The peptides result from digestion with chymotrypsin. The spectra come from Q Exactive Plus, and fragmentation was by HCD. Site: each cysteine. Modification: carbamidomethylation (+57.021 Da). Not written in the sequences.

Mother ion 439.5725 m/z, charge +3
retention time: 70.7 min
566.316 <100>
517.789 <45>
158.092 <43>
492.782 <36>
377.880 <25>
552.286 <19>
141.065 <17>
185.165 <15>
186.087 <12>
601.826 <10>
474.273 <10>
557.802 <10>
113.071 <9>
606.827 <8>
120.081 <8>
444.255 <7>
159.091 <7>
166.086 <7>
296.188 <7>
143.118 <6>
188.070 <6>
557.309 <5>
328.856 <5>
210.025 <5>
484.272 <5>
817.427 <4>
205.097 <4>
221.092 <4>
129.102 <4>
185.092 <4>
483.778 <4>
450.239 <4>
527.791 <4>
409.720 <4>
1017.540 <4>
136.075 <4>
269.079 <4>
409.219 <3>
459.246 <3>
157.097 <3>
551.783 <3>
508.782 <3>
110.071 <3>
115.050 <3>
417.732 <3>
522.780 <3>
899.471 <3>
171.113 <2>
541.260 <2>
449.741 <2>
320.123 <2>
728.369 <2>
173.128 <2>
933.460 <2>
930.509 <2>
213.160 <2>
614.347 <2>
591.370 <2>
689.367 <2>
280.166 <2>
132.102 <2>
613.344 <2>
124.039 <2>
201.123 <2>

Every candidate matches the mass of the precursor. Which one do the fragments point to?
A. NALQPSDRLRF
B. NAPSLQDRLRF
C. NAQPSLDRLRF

Candidate B: NAPSLQDRLRF. b and y ion matches: 6 for A, 8 for B and 6 for C.

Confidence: 99%
Fragment assignments:
120.08 immonium F
157.10 internal-PS-CO
158.09 a2
166.09 y1
173.13 internal-SL-CO
185.09 internal-PS
186.09 b2
201.12 internal-SL
296.19 y4²⁺
377.88 y9³⁺
409.22 y6-NH3²⁺
417.73 y6²⁺
474.27 y7²⁺
508.78 y8-H2O²⁺
517.79 y8²⁺
541.26 internal-PSLQD
557.31 y9-H2O²⁺
557.80 y9-NH3²⁺
566.32 y9²⁺
591.37 y4
689.37 y5-NH3
817.43 y6-NH3
930.51 y7-NH3
1017.54 y8-NH3